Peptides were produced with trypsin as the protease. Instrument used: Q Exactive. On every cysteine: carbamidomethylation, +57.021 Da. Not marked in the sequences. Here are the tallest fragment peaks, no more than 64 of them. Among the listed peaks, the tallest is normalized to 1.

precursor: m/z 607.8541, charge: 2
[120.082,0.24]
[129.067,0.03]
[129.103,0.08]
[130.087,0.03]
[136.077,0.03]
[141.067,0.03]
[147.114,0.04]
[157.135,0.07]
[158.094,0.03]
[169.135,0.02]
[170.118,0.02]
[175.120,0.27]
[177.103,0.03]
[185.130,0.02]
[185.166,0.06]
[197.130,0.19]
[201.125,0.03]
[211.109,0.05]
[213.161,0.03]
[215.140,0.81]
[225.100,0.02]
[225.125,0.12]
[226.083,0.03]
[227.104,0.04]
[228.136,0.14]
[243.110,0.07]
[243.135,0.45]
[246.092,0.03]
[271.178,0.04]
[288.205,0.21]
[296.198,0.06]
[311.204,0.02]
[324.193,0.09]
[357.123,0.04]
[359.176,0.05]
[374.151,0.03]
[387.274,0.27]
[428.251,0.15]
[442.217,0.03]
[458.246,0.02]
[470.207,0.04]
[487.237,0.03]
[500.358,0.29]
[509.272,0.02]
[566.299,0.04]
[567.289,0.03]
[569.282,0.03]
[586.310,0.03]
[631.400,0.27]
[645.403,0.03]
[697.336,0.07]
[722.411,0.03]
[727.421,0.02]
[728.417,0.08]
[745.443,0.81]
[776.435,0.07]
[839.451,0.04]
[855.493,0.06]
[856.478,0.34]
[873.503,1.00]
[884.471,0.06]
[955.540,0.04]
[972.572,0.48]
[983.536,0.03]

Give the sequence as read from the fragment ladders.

The neutral mass of the precursor (m/z 607.8541, 2+) is 1213.694 Da.

y ladder, starting at 19.018 for water plus a proton, read from the C-terminus:
y1 175.120: +156.102 = R
y2 288.205: +113.085 = L/I
y3 387.274: +99.069 = V
y4 500.358: +113.084 = L/I
y5 631.400: +131.042 = M
y6 745.443: +114.043 = N
y7 873.503: +128.060 = Q
y8 972.572: +99.069 = V
Delta mass, final y ion to intact peptide (MH+): 242.13 = maybe E + L/I, or K + N; order not shown

These singly charged ions give only part of the sequence: (242.13 Da)VQNMLVLR. L is written for L/I.

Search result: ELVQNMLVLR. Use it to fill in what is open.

EL weighs 242.127, for the gap of 242.13.
Peptide mass: 1213.685 Da (calculated).

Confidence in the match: almost certain
Assigned peaks: 175.120: y1 | 288.205: y2 | 387.274: y3 | 500.358: y4 | 631.400: y5 | 745.443: y6 | 873.503: y7 | 972.572: y8 | 243.135: b2 | 158.094: y1-NH3 | 271.178: y2-NH3 | 728.417: y6-NH3 | 856.478: y7-NH3 | 955.540: y8-NH3 | 225.125: b2-H2O | 324.193: b3-H2O | 566.299: b5-H2O | 697.336: b6-H2O | 215.140: a2 | 185.166: int(LV-CO) | 213.161: int(LV) | 228.136: int(VQ) | 243.110: int(QN) | 246.092: int(NM) | 359.176: int(NML) | 374.151: int(QNM) | 458.246: int(NMLV) | 487.237: int(QNML)